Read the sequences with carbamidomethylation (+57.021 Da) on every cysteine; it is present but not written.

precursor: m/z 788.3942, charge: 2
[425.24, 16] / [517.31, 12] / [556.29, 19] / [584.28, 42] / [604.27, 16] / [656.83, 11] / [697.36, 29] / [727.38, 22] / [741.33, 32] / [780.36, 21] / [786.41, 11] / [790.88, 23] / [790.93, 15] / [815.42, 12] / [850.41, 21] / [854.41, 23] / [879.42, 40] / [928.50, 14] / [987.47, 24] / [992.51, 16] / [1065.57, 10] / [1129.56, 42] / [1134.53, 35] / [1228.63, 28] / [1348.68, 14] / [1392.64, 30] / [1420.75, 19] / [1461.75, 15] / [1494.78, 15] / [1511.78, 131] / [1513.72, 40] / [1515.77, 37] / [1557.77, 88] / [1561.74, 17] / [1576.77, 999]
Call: EAFVHIVTLEDM[+15.9949]R (90%)
Modifications: oxidation on M12
Elemental formula: C69H110N18O22S
Theoretical neutral mass: 1574.7763 Da
Precursor error: -1.5 ppm
Cleavages seen: 5 of 12
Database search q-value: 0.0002
Precursor neutral mass: 1574.774 Da
Residues whose order the peaks leave open: E1-F3, T8-R13
Fragment matches: 780.36 = y6 | 879.42 = y7 | 992.51 = y8 | 1129.56 = y9 | 1228.63 = y10 | 584.28 = b5 | 697.36 = b6 | 928.50 = y8-CH4SO | 1065.57 = y9-CH4SO | 556.29 = a5

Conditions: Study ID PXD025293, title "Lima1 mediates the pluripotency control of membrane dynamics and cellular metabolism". The analysed material came from Mus musculus. Sample conditions: treatment: proximity-dependent biotinylation of Lima1 interactors; extract: anti-biotin antibody enrichment of biotinylated peptides. Protease used: trypsin. These spectra were measured on timsTOF Pro. These are deconvoluted peaks, so an ion of higher charge, the precursor included, can appear at its 1+ m/z.